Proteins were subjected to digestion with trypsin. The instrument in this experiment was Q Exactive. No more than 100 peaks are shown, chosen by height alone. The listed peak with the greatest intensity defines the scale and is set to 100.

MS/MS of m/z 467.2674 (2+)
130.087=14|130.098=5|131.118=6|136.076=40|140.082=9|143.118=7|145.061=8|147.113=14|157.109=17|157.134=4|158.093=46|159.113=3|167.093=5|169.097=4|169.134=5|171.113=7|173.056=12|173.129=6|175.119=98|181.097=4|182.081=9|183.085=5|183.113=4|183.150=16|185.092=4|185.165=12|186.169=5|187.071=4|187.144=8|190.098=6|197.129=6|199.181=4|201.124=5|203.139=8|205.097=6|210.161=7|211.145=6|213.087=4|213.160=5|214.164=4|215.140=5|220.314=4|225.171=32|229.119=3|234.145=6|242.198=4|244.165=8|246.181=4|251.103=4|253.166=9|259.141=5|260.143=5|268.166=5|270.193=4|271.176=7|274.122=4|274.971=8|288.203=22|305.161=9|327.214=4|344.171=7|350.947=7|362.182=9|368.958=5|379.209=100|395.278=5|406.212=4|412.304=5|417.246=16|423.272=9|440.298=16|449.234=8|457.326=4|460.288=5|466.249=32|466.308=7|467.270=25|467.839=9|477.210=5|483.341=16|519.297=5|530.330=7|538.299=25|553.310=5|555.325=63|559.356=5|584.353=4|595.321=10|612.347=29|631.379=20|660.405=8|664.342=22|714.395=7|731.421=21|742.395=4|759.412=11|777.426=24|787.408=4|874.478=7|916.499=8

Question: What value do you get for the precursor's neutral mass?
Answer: From (m/z − 1.00728) × 2 we get 932.520 Da.

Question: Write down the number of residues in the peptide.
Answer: The peptide has 8 residues.

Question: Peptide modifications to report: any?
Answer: None to report.

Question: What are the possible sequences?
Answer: RLGLDGFR, probability 0.99

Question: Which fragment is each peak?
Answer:
y3 379.21
y1 175.12
b5 555.33
y1-NH3 158.09
b6 612.35
precursor++ 467.27
b5-NH3 538.30
y7 777.43
y6 664.34
a7 731.42
y1-H2O 157.11
b4 440.30
internal-DG 173.06
b7 759.41
b6-NH3 595.32
b2-NH3 253.17
y2-NH3 305.16
y3-NH3 362.18
b4-NH3 423.27
internal-DG-CO 145.06
internal-LG-CO 143.12
internal-LG 171.11
internal-GF 205.10
a4 412.30
internal-LD-CO 201.12
y4-NH3 477.21
b3 327.21
a2 242.20
b2 270.19
a6 584.35
b7-NH3 742.40
internal-LD 229.12

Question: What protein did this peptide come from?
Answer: Lysozyme C, spleen isozyme (P81710), residues 14 to 21 (other genes whose proteins hold it: 1).

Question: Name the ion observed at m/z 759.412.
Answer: The m/z 759.412 peak is b7, meaning the first 7 residues (RLGLDGF), charge 1+.

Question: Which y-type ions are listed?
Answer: y1, y3, y6 and y7.